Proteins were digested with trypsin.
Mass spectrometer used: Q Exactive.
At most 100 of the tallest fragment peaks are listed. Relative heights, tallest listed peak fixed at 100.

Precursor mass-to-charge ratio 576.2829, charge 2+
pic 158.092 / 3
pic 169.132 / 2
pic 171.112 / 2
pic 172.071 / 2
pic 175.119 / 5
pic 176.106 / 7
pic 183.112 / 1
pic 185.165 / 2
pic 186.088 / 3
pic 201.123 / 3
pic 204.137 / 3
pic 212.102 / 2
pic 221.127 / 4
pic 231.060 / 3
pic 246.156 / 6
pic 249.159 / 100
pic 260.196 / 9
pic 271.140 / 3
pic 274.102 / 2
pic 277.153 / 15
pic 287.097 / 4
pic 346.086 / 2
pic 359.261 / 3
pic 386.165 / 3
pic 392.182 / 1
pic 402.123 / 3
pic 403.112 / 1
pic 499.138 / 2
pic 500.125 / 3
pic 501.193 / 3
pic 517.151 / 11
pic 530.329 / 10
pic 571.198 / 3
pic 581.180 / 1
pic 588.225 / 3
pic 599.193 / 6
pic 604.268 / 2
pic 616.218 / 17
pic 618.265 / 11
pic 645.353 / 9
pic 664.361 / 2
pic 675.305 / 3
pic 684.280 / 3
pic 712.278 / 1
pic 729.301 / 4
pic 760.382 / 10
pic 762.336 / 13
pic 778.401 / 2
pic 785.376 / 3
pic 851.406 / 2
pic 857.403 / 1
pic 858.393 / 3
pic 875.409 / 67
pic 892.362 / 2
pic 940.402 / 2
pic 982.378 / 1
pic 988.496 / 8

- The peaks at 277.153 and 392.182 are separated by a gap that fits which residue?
  Gap: 115.029 | Match: aspartate (D) | Residue mass: 115.027

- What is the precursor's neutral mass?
  (m/z − 1.00728) × 2 = 1150.551 Da.

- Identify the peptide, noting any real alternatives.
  {"YIDDDGNVIK": "99%"}

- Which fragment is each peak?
  y2	260.196
y3	359.261
y5	530.329
y6	645.353
y7	760.382
y8	875.409
y9	988.496
b2	277.153
b3	392.182
b8	892.362
y8-H2O	857.403
y8-NH3	858.393
a2	249.159
internal GN	172.071
internal DD	231.060
internal GNV	271.140
internal DGN	287.097
internal DDD	346.086
internal DGNV	386.165
internal DDGN	402.123